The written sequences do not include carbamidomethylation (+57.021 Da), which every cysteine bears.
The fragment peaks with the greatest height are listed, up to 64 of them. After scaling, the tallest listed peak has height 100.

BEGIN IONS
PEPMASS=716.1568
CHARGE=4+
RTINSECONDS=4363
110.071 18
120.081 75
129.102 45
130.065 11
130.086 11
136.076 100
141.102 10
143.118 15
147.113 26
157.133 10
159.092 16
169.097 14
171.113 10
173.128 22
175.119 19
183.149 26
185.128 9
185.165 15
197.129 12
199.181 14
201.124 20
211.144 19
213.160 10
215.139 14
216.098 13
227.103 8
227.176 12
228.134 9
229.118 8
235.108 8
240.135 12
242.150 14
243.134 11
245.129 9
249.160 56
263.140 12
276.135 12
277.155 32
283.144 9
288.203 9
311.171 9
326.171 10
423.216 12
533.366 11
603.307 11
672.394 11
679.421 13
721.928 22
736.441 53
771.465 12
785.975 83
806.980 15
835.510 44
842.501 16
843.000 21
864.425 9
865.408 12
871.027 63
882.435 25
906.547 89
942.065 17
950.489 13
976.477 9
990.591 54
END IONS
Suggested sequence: LYFSLSGNPAAAVVNYELLVRPALRK, probability 90%
Chemical formula: C133H213N35O35; Calculated monoisotopic mass: 2860.5963 Da; Error: +0.6 ppm; Explained intensity: 74%; Backbone bonds with an ion: 11 of 25
Marked peaks: 120.08 -> imm(F); 129.10 -> y(1)-H2O; 130.09 -> y(1)-NH3; 136.08 -> imm(Y); 141.10 -> PA-CO internal; 143.12 -> AV-CO internal; 147.11 -> y(1); 157.13 -> AL-CO internal; 169.10 -> PA internal; 171.11 -> AV internal; 173.13 -> SL-CO internal; 185.13 -> AL internal; 185.17 -> LV-CO internal; 199.18 -> LL-CO internal; 201.12 -> SL internal; 213.16 -> LV internal; 215.14 -> EL-CO internal; 227.18 -> LL internal; 235.11 -> FS internal; 240.14 -> PAA internal; 242.15 -> AAV internal; 243.13 -> EL internal; 249.16 -> a(2); 277.16 -> b(2); 311.17 -> PAAA internal; 533.37 -> y(9)²⁺; 679.42 -> y(11)²⁺; 736.44 -> y(12)²⁺; 785.98 -> y(13)²⁺; 835.51 -> y(14)²⁺; 864.43 -> b(8)-H2O; 865.41 -> b(8)-NH3; 871.03 -> y(15)²⁺; 882.44 -> b(8); 906.55 -> y(16)²⁺; 942.07 -> y(17)²⁺; 990.59 -> y(18)²⁺

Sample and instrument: The digestion used trypsin. Note that the data were acquired on Orbitrap Exploris 480 with HCD fragmentation.